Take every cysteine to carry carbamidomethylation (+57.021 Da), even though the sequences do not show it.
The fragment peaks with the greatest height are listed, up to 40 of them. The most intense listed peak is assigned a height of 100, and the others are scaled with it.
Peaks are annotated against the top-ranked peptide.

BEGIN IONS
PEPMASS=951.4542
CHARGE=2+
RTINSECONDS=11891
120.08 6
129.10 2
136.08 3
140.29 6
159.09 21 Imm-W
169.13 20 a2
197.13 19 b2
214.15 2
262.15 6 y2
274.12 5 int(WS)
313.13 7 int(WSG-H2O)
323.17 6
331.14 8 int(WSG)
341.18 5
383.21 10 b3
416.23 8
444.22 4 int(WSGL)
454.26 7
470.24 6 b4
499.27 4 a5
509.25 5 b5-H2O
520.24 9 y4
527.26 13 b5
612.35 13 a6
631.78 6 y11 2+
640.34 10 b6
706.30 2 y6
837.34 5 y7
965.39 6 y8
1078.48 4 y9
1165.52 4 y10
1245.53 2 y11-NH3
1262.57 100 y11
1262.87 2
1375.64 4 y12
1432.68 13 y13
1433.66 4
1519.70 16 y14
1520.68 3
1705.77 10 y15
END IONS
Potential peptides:
* PVWSGLPSLQMADEESR (confidence 99%)
Formula: C82H128N22O28S; Mass error: -2.7 ppm; Intensity explained: 86%; Backbone bonds with an ion: 12 of 16; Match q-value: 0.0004; Source protein: Prolactin (PRL, P01236); Organism: Homo sapiens; Peptide ends: one end was not made by the enzyme

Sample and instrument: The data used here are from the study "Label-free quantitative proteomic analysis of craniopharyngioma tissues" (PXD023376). The material is from Homo sapiens. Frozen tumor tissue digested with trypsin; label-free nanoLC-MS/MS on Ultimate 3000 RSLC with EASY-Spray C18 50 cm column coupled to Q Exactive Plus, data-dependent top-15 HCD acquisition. Recorded for this sample: material: tumor tissue; clinical group: adamantinomatous craniopharyngioma. Proteins were subjected to digestion with trypsin. Instrument used: Q Exactive Plus. Fragmentation used: HCD.